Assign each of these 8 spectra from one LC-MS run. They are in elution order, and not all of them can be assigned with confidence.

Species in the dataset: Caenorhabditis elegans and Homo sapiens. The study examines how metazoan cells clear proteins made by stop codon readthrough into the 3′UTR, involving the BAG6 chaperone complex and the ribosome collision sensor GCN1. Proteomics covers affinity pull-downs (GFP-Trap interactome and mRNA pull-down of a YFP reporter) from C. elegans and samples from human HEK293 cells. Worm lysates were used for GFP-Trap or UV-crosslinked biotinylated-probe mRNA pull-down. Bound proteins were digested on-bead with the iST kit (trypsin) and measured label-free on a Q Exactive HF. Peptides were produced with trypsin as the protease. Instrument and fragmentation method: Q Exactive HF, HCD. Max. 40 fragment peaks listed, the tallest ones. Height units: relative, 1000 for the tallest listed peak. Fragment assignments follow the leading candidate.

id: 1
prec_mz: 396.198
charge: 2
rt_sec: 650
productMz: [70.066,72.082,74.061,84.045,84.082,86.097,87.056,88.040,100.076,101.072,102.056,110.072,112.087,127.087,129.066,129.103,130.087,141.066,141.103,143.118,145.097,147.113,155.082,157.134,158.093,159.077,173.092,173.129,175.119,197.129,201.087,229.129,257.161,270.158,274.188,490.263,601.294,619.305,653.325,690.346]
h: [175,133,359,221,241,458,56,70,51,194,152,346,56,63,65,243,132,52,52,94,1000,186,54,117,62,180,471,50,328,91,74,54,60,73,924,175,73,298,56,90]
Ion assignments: 175.119 y1 +R | 274.188 y2 +V | 490.263 y4 +TD | 619.305 y5 +E | 690.346 y6 +A | 173.092 b2 +TA | 158.093 y1-17 | 257.161 y2-17 | 601.294 y5-18 | 155.082 b2-18 | 74.061 a1 | 145.097 a2 | 201.087 int AE | 72.082 immonium V | 84.045 immonium E-18 | 88.040 immonium D | 102.056 immonium E | 112.087 immonium R-17
Match: TAETDVR
Estimated confidence: good, 95%

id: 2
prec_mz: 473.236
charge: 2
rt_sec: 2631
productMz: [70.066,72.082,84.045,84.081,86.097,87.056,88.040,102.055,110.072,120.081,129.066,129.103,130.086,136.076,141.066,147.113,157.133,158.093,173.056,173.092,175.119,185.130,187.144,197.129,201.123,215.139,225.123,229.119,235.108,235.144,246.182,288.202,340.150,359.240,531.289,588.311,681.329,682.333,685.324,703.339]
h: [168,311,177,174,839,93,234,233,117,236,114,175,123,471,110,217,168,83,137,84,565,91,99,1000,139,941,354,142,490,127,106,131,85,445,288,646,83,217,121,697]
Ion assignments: 175.119 y1 +R | 288.202 y2 +L | 359.240 y3 +A | 531.289 y5 +GD | 588.311 y6 +G | 703.339 y7 +D | 158.093 y1-17 | 685.324 y7-18 | 225.123 b2-18 | 340.150 b3-18 | 102.055 a1 | 215.139 a2 | 157.133 int AL-28 | 173.056 int DG | 185.130 int AL | 201.123 int LD-28 | 229.119 int LD | 84.045 immonium E-18 | 86.097 immonium L/I | 88.040 immonium D
Match: ELDGGDALR
Estimated confidence: good, 95%

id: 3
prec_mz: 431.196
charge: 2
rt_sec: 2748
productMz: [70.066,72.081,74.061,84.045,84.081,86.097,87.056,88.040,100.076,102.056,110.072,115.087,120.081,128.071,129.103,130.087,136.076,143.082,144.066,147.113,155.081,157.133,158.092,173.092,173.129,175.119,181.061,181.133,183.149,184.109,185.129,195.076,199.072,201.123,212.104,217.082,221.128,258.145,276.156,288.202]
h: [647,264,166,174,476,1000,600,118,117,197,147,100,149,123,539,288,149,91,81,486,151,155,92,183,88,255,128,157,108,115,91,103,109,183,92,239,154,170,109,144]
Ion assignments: none
Match: no peptide assigned

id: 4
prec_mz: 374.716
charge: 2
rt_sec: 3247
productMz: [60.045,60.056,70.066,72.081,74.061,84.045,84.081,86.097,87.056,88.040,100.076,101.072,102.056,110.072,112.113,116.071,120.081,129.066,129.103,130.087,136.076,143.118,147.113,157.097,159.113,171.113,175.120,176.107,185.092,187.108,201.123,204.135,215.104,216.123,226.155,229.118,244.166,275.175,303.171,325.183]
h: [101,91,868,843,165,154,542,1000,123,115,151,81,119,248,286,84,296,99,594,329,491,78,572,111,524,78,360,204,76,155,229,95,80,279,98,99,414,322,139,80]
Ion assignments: none
Match: no peptide assigned

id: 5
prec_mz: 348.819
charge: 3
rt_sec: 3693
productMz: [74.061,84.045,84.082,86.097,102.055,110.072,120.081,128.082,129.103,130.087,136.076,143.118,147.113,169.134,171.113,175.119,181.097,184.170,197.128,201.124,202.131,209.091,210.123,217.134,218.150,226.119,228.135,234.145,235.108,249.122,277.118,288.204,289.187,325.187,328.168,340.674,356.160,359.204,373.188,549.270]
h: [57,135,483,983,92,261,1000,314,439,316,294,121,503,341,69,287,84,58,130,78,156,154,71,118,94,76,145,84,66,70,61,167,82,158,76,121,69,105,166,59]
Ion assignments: none
Match: unassigned

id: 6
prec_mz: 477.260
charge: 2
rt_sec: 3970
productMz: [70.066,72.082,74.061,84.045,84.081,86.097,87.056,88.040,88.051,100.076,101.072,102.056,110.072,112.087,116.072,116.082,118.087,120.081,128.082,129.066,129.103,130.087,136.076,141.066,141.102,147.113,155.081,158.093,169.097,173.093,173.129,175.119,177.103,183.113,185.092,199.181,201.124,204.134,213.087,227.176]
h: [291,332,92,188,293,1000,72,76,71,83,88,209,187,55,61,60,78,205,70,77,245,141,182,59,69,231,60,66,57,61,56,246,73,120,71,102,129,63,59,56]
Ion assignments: none
Match: no reliable match

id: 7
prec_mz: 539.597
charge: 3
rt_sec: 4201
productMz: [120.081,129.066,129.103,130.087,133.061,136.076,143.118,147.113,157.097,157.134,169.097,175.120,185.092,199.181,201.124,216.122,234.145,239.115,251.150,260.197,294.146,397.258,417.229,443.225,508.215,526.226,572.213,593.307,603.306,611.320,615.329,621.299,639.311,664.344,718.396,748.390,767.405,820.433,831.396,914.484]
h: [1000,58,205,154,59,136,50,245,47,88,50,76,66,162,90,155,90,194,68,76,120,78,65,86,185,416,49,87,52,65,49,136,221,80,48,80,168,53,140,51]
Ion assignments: 147.113 y1 +K | 260.197 y2 +I | 397.258 y3 +H | 615.329 y5 +M[+15.9949]A | 831.396 y7 +SE | 239.115 b2 +HT | 526.226 b5 +TAD | 639.311 b6 +I | 129.103 y1-18 | 130.087 y1-17 | 767.405 y7-64 | 508.215 b5-18 | 621.299 b6-18 | 611.320 a6 | 251.150 int HI | 120.081 immonium F
Match: HTTADIFSEM[+15.9949]AHIK
Estimated confidence: firm, 99%

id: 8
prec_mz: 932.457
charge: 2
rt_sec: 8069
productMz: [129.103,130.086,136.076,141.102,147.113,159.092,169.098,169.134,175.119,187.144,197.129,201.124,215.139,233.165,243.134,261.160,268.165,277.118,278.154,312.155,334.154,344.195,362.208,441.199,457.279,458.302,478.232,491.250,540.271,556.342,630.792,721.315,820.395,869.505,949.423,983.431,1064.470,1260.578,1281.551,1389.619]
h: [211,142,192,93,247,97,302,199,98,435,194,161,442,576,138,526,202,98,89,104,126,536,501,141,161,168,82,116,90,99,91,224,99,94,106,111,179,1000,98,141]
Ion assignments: 147.113 y1 +K | 278.154 y2 +M | 478.232 y4 +AE | 721.315 y6 +NE | 820.395 y7 +V | 949.423 y8 +E | 1064.470 y9 +D | 1260.578 y11 +PV | 630.792 y11^2 | 1389.619 y12 +E | 261.160 b2 +FI | 362.208 b3 +T | 129.103 y1-18 | 130.086 y1-17 | 344.195 b3-18 | 457.279 b4-18 | 233.165 a2 | 169.134 int PV-28 | 187.144 int IT-28 | 197.129 int PV | 215.139 int IT | 243.134 int LE | 312.155 int PVD | 441.199 int EPVD | 540.271 int PVDEV
Match: FITLEPVDEVNEAEMK
Estimated confidence: firm, 99%